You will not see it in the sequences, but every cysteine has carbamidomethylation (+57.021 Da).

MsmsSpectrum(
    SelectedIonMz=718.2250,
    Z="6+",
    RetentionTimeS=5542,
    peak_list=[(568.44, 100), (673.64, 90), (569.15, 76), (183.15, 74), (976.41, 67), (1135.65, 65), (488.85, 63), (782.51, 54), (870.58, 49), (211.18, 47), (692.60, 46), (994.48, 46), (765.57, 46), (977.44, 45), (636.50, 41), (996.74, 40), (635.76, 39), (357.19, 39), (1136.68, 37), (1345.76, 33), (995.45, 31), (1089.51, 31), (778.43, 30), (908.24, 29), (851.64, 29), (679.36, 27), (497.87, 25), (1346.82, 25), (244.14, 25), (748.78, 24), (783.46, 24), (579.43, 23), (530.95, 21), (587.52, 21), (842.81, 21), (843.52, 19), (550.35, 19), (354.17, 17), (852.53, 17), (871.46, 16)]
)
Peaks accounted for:
782.51: y7
1135.65: y11
568.44: y11 2+
1345.76: y13
673.64: y13 2+
851.64: y16 2+
908.24: y17 2+
996.74: y28 3+
550.35: b5
679.36: b6
778.43: b7
994.48: b9
497.87: b9 2+
765.57: b14 2+
976.41: b9-H2O
1089.51: b10-H2O or b30 3+
783.46: y7 M+1
977.44: b9-H2O M+1
995.45: b9 M+1
1136.68: y11 M+1
1346.82: y13 M+1
First choice: NAQHVEVESIPLPDMPHAPSNILIQDIPLPGAQPPSILKK
Conf.: probable
Chemical formula: C194H315N51O57S
Error: +0.6 ppm
Intensity explained: 57%
Bonds covered: 11 of 39
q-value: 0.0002

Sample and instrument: Species sampled: Mus musculus. Recorded for this sample: strain: Swiss; material: brain synaptic membrane fraction; time: postnatal day 15; extract: immunoprecipitation, on-bead tryptic digest. Proteolysis: trypsin. The fragmentation method was HCD, and the measurements were made on Orbitrap Fusion Lumos. MS2 resolution: low (0.5 m/z tolerance).